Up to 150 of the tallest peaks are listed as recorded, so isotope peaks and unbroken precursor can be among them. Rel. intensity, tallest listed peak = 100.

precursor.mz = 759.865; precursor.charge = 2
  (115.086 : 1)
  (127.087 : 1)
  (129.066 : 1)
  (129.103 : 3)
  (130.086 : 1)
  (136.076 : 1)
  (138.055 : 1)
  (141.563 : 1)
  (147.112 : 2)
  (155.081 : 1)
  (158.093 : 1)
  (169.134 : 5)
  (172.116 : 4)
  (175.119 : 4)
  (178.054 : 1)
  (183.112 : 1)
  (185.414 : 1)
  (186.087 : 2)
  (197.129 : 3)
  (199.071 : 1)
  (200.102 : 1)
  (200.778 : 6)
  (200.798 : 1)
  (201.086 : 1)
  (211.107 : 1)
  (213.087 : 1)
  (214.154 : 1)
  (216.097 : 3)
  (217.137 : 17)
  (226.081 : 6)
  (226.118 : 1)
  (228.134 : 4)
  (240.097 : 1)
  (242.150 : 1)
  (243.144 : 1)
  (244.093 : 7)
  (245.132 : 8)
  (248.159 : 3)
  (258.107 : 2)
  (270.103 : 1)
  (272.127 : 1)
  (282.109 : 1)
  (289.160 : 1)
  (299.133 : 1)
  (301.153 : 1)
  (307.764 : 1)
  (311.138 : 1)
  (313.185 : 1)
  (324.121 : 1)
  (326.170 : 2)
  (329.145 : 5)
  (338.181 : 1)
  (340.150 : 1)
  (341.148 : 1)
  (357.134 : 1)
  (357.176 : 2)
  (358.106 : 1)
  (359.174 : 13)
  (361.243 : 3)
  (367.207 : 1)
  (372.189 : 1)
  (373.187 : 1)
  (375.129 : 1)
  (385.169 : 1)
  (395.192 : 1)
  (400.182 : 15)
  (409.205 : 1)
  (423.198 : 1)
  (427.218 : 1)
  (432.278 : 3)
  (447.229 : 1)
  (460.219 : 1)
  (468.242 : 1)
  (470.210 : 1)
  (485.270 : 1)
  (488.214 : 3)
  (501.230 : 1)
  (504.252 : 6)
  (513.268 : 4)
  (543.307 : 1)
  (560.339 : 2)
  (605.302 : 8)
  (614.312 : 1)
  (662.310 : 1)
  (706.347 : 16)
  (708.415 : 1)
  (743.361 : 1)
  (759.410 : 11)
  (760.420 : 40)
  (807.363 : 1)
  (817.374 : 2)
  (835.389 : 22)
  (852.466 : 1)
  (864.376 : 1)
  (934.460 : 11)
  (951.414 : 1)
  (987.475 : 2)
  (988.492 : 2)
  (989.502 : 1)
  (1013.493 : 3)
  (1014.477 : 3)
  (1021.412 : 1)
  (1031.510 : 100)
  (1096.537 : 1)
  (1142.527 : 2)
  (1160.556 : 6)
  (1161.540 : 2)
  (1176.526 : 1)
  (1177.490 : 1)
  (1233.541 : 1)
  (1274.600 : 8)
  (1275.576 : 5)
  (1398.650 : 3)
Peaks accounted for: y1 (175.119), y3 (289.160), y5 (447.229), y6 (504.252), y7 (605.302), y8 (706.347), y9 (835.389), y10 (934.460), y11 (1031.510), y12 (1160.556), y13 (1274.600), b2 (245.132), b3 (359.174), b4 (488.214), y1-NH3 (158.093), y4-NH3 (373.187), y9-H2O (817.374), y11-H2O (1013.493), y11-NH3 (1014.477), b4-H2O (470.210), a2 (217.137), a4 (460.219), PV-CO internal (169.134), PV internal (197.129), TGG internal (216.097), NE-H2O internal (226.081), LN internal (228.134), NE internal (244.093), EPV internal (326.170), NEP internal (341.148), LNE internal (357.176), PVET internal (427.218)
Proposed peptide: MLNEPVETTGGTGGR
Estimated confidence: near certain, 99%
Mods: none | Calculated monoisotopic mass: 1517.7144 Da | Matched intensity: 62% | Bond coverage: 11 of 14 | From protein: UV excision repair protein RAD23 (409340, A0A7M7R754) | Taxon: Apis mellifera | Measured neutral mass: 1517.715 Da | Order taken from the database: M1-L2, G11-T12

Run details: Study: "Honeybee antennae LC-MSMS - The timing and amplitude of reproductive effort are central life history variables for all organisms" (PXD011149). organism=Apis mellifera. Enzymatic digestion was performed using trypsin. Which instrument? Q Exactive.